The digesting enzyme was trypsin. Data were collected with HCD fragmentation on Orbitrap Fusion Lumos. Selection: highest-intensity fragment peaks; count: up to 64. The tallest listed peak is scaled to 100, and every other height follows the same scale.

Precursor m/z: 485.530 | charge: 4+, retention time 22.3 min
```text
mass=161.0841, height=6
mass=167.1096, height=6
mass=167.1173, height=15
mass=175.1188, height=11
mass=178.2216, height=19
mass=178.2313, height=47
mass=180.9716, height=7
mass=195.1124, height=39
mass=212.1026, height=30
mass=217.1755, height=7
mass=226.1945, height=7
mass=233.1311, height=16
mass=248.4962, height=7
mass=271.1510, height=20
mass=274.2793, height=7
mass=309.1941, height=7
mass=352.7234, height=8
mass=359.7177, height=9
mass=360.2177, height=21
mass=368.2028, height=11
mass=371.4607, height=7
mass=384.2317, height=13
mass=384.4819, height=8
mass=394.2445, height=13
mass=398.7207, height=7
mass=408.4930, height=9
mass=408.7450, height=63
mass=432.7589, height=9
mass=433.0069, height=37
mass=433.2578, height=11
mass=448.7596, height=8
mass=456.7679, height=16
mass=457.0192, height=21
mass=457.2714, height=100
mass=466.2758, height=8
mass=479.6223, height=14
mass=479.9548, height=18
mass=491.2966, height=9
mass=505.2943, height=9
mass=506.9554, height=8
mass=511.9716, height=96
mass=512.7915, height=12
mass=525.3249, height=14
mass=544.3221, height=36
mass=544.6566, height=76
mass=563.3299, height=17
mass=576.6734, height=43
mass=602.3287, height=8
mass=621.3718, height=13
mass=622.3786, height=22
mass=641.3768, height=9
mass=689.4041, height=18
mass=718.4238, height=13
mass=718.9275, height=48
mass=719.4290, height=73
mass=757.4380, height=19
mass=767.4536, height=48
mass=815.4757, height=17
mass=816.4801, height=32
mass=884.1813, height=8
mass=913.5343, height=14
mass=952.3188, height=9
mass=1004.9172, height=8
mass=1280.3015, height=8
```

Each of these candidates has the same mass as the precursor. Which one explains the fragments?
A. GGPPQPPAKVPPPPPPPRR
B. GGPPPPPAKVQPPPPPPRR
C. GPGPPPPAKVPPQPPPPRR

Candidate B: GGPPPPPAKVQPPPPPPRR.

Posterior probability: 99%
Interpreted peaks: y8(2+) 457.2714; y14(3+) 511.9716; y6 719.4290; y7(2+) 408.7450; y13(2+) 718.9275; y14(2+) 767.4536; y16(3+) 576.6734; internal PP 195.1124; y15(3+) 544.3221; y7 816.4801; b3 212.1026; y5 622.3786; y6(2+) 360.2177; y17(4+) 457.0192; y13(3+) isotope 479.9548; internal PP-CO 167.1173; y4 525.3249; y8 913.5343; y13(3+) 479.6223; internal PPAKVQ 621.3718; internal PPAK 394.2445; y9-NH3(2+) 512.7915; y1 175.1188; y16(4+) 432.7589; internal PPPAK 491.2966; b13-NH3(2+) 602.3287; y8-NH3(2+) 448.7596